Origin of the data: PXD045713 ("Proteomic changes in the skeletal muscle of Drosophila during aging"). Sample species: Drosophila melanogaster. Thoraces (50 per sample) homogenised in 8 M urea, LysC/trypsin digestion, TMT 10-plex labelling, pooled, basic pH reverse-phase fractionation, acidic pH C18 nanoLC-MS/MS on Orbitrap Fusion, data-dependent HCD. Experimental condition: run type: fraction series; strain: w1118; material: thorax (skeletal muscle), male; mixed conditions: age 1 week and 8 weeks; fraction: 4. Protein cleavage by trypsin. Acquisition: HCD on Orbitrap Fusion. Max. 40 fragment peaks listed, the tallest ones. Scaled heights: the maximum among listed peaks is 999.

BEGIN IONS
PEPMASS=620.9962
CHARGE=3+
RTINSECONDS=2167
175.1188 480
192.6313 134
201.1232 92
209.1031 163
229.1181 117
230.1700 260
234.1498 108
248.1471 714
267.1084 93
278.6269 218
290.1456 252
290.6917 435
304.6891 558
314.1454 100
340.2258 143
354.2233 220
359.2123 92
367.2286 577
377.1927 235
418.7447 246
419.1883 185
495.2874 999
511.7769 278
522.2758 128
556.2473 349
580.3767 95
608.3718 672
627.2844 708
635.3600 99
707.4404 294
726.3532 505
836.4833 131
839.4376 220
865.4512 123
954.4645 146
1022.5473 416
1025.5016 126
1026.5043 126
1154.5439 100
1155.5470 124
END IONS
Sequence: [TMT6plex]-HQLVEADIVAHEDR [99%]
Chemical formula: C77[13C]4H130N23[15N]O26 | Theoretical neutral mass: 1859.9693 Da | Mass error: -1.3 ppm | Source protein: Spectrin alpha chain (alpha-Spec, P13395) | Species: Drosophila melanogaster | Observed mass: 1859.967 Da
Ions assigned: 175.1188 [y1], 201.1232 [internal VE-28], 209.1031 [internal AH], 229.1181 [internal VE], 230.1700 [whole tag], 248.1471 [b2^2], 267.1084 [internal HE], 278.6269 [y4^2], 290.1456 [y2], 304.6891 [b3^2], 314.1454 [y5^2], 354.2233 [b4^2], 367.2286 [b1], 418.7447 [b5^2], 419.1883 [y3], 495.2874 [b2], 511.7769 [b7^2], 556.2473 [y4], 580.3767 [a3], 608.3718 [b3], 627.2844 [y5], 707.4404 [b4], 726.3532 [y6], 836.4833 [b5], 839.4376 [y7], 954.4645 [y8], 1022.5473 [b7], 1025.5016 [y9], 1026.5043 [y9+i], 1154.5439 [y10], 1155.5470 [y10+i]